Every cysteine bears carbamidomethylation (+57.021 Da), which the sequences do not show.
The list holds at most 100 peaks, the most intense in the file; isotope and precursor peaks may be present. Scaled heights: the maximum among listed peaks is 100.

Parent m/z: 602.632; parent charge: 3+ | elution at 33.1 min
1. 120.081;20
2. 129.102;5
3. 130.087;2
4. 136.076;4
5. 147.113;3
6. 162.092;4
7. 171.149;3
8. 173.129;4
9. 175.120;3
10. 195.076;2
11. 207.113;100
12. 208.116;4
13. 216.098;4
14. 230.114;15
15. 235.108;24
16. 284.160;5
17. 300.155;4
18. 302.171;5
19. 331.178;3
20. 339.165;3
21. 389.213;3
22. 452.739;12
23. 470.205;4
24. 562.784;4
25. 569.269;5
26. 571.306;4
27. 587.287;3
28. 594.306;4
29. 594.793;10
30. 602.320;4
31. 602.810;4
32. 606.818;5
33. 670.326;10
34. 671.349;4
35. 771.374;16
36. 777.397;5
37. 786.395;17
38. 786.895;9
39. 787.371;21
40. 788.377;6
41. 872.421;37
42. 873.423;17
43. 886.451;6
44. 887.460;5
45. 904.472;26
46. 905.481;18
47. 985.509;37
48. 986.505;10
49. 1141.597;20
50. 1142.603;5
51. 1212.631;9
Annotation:
120.081 immonium F
129.102 y1-H2O
130.087 y1-NH3
147.113 y1
207.113 a2
208.116 a2 13C
216.098 internal-SQ
235.108 b2
389.213 y4
562.784 y12-NH3++
571.306 y12++
606.818 y13++
670.326 y7
771.374 y8
786.395 y17++
786.895 y17++ 13C
872.421 y9
873.423 y9 13C
985.509 y10
986.505 y10 13C
1141.597 y12
1142.603 y12 13C
1212.631 y13
Peptide call: SFSGSQAGVITTGSHGNAK [99%]
Formula: C75H120N24O28 | Intensity explained: 66% | Neutral mass: 1804.874 Da | Order not shown by the fragments: S1-F2, S3-Q6, G8-V9, G13-H15, G16-A18

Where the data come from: Protease: trypsin. MS2 spectra: HCD, acquired on Q Exactive.